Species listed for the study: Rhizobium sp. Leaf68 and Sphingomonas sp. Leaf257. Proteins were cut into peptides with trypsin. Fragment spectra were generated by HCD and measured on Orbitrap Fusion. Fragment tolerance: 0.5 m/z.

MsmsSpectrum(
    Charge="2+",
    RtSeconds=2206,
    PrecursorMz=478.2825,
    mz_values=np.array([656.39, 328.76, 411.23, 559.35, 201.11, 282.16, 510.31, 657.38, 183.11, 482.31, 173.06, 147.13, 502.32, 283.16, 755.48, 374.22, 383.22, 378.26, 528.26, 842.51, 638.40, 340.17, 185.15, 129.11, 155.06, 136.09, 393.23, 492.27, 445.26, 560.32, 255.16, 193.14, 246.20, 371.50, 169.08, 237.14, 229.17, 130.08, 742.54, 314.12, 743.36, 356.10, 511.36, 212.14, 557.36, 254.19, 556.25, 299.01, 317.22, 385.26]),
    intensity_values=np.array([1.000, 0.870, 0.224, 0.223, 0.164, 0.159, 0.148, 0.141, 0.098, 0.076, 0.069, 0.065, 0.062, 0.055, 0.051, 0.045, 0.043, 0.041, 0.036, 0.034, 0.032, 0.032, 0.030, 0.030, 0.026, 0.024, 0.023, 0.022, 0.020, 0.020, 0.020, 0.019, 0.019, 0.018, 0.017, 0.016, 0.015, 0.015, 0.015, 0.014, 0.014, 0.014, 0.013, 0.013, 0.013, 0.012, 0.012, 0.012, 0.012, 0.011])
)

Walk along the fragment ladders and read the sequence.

For precursor m/z 478.2825 and charge 2+: neutral mass 954.550 Da.

With water plus a proton (19.018) as the starting point, the y ladder from the C-terminus reads:
y1 147.13: +128.11 = K/Q
y2 246.20: +99.07 = V
y3 317.22: +71.02 = A
y4 374.22: +57.00 = G
y5 445.26: +71.04 = A
y6 502.32: +57.06 = G
y7 559.35: +57.03 = G
y8 656.39: +97.04 = P
y9 755.48: +99.09 = V
y10 842.51: +87.03 = S
Intact peptide (MH+) less the final y ion: 113.05 = L/I

LSVPGGAGAVK, calculated mass 954.550 Da, is the peptide that was matched. These steps cannot tell L from I or K from Q.

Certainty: 0.99
Ion assignments: 147.13 (y1 +K); 246.20 (y2 +V); 317.22 (y3 +A); 374.22 (y4 +G); 445.26 (y5 +A); 502.32 (y6 +G); 559.35 (y7 +G); 656.39 (y8 +P); 328.76 (y8²⁺); 755.48 (y9 +V); 378.26 (y9²⁺); 842.51 (y10 +S); 201.11 (b2 +LS); 129.11 (y1-H2O); 638.40 (y8-H2O); 183.11 (b2-H2O); 282.16 (b3-H2O); 173.06 (a2); 560.32 (y7 isotope); 657.38 (y8 isotope)